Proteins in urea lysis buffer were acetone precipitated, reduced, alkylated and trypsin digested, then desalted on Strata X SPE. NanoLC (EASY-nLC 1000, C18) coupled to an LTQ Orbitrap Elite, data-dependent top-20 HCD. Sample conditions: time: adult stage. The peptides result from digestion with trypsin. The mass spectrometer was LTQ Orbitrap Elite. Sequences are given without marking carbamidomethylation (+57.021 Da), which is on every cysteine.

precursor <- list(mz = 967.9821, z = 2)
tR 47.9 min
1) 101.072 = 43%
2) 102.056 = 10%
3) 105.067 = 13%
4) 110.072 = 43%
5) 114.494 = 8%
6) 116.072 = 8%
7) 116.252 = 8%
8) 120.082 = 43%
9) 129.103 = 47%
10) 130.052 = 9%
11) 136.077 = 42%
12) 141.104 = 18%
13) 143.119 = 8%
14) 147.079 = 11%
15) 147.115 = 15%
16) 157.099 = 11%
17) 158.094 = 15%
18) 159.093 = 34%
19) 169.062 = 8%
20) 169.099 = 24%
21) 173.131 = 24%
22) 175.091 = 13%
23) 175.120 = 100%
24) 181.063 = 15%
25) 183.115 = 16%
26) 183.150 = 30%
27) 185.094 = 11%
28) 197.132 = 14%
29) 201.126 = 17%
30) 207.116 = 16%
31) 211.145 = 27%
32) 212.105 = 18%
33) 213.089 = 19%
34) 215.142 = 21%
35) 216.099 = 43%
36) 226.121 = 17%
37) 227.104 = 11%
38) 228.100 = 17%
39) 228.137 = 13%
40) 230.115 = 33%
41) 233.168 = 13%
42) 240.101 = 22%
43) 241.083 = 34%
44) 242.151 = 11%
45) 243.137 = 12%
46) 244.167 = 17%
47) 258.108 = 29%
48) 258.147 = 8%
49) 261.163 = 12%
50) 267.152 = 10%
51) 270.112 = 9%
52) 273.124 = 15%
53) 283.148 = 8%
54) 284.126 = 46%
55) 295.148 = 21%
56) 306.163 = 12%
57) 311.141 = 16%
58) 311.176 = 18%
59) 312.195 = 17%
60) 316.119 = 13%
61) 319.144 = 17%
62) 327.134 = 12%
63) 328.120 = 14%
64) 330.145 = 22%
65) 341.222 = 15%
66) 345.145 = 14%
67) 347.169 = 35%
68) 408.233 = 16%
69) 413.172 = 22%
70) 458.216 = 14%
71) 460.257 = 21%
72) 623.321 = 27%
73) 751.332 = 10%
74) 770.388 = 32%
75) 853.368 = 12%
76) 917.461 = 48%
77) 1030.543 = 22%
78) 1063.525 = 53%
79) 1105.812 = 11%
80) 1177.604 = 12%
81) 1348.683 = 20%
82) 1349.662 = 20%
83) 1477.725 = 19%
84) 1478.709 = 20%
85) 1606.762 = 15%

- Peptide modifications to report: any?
  No, none.

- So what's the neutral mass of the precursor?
  1933.950 Da [(m/z − 1.00728) × 2].

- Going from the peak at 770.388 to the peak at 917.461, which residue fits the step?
  The observed gap, 147.073, agrees with the residue mass of phenylalanine (F), 147.068.

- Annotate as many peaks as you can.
  175.120 y1 +R, 347.169 y3 +GD, 460.257 y4 +I, 623.321 y5 +Y, 770.388 y6 +F, 917.461 y7 +F, 1030.543 y8 +I, 1177.604 y9 +F, 1348.683 y11 +GN, 1477.725 y12 +E, 1606.762 y13 +E, 201.126 b2 +IS, 158.094 y1-NH3, 273.124 y2-NH3, 330.145 y3-NH3, 183.115 b2-H2O, 311.176 b3-H2O, 173.131 a2, 316.119 internal EEG, 319.144 internal GNF, 327.134 internal SQE-H2O, 345.145 internal SQE, 408.233 internal FIF, 101.072 Q immonium, 102.056 E immonium, 120.082 F immonium, 136.077 Y immonium

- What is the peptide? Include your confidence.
  ISQEEGNFIFFYIGDR
Confidence: 99%

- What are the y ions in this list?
  y1, y3, y4, y5, y6, y7, y8, y9, y11, y12 and y13.